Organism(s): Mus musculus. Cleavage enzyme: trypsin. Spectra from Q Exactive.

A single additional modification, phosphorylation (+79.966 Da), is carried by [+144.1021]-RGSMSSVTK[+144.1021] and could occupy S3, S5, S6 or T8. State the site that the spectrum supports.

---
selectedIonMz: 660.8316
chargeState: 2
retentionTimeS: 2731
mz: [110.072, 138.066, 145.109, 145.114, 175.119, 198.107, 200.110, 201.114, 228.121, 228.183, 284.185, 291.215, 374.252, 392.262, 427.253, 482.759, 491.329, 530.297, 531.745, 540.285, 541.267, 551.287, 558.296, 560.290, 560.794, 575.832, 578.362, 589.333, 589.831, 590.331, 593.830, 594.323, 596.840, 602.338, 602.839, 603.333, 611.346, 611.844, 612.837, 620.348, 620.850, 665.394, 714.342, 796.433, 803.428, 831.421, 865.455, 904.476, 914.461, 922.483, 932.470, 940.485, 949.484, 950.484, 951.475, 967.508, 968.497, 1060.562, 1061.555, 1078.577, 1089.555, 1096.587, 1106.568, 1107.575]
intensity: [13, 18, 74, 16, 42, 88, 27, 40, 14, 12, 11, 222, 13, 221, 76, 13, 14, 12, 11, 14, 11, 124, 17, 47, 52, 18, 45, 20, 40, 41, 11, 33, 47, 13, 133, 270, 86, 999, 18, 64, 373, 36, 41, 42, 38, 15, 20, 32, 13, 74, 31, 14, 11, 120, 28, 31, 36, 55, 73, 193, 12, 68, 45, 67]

The ions y5 at 665.394 and y6 at 796.433 fit S3 and not S5. A fit to y4 at 578.362, y5 at 665.394 and y6 at 796.433 is obtained with S3 and not with S6. Evidence: y2 at 392.262, y4 at 578.362 and y6 at 796.433. Fits S3. Does not fit T8. Site assignment: S3 ([+144.1021]-RGS[+79.9663]MSSVTK[+144.1021]).

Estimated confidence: very strong
Annotated peaks:
- p-H3PO4++, 611.844
- y1, 291.215
- y2, 392.262
- b3-H3PO4, 427.253
- y8-H3PO4, 922.483
- whole tag, 145.109
- y4, 578.362
- y6, 796.433
- y5, 665.394
- b8-H3PO4, 932.470
- y7-H3PO4, 865.455
- b4-H3PO4, 558.296
- b7-H3PO4, 831.421
- y3, 491.329
- y2-H2O, 374.252